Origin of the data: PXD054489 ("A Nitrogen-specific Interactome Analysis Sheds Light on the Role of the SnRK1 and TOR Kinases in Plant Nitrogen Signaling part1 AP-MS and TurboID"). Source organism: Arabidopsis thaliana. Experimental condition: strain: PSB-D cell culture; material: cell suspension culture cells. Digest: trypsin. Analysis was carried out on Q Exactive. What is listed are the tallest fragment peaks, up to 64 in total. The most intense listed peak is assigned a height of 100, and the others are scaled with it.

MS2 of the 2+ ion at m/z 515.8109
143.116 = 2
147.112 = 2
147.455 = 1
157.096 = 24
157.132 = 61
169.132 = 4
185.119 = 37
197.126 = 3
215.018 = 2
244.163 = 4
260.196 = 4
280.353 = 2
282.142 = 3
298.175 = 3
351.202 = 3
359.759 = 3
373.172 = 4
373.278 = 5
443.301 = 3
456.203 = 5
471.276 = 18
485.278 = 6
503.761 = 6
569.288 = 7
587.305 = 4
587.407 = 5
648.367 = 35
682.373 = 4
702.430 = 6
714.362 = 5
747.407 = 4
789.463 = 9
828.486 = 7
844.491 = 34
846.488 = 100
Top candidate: ALGSDLTLIK
ID confidence: high, 99%
Formula: C46H83N11O15
Precursor error: +0.2 ppm
Intensity explained: 52%
Cleavages seen: 7 of 9
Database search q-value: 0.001
Stretches of unproven order: A1-L2, L6-T7
Annotation:
143.116 = 2 (?)
147.112 = 2 (y(1))
147.455 = 1 (?)
157.096 = 24 (?)
157.132 = 61 (a(2))
169.132 = 4 (?)
185.119 = 37 (?)
197.126 = 3 (?)
215.018 = 2 (?)
244.163 = 4 (?)
260.196 = 4 (y(2))
280.353 = 2 (?)
282.142 = 3 (?)
298.175 = 3 (?)
351.202 = 3 (?)
359.759 = 3 (?)
373.172 = 4 (int LGSD)
373.278 = 5 (y(3))
443.301 = 3 (?)
456.203 = 5 (?)
471.276 = 18 (y(9)-H2O 2+)
485.278 = 6 (?)
503.761 = 6 (?)
569.288 = 7 (?)
587.305 = 4 (?)
587.407 = 5 (y(5))
648.367 = 35 (?)
682.373 = 4 (?)
702.430 = 6 (y(6))
714.362 = 5 (?)
747.407 = 4 (?)
789.463 = 9 (y(7))
828.486 = 7 (y(8)-H2O)
844.491 = 34 (?)
846.488 = 100 (y(8))